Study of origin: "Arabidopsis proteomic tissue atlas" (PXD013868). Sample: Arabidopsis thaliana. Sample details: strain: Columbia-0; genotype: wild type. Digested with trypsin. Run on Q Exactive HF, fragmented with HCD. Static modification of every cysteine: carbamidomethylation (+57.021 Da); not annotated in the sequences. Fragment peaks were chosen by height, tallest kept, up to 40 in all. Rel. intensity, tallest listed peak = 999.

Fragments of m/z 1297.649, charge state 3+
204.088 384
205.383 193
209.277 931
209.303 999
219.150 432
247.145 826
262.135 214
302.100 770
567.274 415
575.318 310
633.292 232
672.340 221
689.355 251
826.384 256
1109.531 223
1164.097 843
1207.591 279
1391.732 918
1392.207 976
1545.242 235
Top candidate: FVLSGANIM[Oxidation]CPGLTSPGGVLDQEVEAERPVAIYAEGK
P(correct): 60%
Measured neutral mass: 3889.925 Da
Labelled peaks: a2 219.150 | b2 247.145 | y5 567.274 | b6 575.318 | b7-NH3 672.340 | b7 689.355 | b10 1109.531 | y22^2 1164.097 | y23^2 1207.591 | y27^2 1391.732 | y29^2 1545.242